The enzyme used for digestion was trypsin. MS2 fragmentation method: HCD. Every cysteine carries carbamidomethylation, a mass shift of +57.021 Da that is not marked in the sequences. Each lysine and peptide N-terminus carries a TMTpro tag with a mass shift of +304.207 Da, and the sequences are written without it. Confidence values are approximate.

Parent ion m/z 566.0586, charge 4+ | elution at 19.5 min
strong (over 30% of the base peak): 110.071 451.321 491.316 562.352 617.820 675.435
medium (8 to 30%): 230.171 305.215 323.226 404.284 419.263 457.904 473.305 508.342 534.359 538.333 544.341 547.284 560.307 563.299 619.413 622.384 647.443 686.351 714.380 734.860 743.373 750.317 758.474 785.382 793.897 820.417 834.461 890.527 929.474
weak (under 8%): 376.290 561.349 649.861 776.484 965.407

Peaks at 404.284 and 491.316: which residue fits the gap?
That is a gap of 87.032, so it matches serine (S) (residue mass 87.032).

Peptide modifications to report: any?
Modifications to report: none.

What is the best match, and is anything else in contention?
VSALTNHDREPDNGK
How sure: 0.99

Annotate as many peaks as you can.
{"562.352": "b3", "110.071": "imm H", "491.316": "b2", "451.321": "y1", "675.435": "b4", "617.820": "y8^2", "404.284": "b1", "686.351": "y9^2", "622.384": "y3", "508.342": "y2", "305.215": "intact tag", "560.307": "y7^2", "793.897": "y11^2", "473.305": "b2-18", "743.373": "y10^2", "534.359": "a3", "544.341": "b3-18", "820.417": "b12^2", "457.904": "y9^3", "834.461": "y5", "734.860": "y10-17^2", "929.474": "y14^2", "547.284": "b12^3", "647.443": "a4", "758.474": "b5-18", "890.527": "b6", "785.382": "y11-17^2", "563.299": "b8-17^2", "714.380": "b10^2", "649.861": "b9^2", "776.484": "b5", "376.290": "a1"}

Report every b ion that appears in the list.
b1, b2, b3, b4, b5, b6, b9, b10 and b12.

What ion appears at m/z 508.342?
The peak at m/z 508.342 comes from y2, that is, the last 2 residues (GK), charge 1+.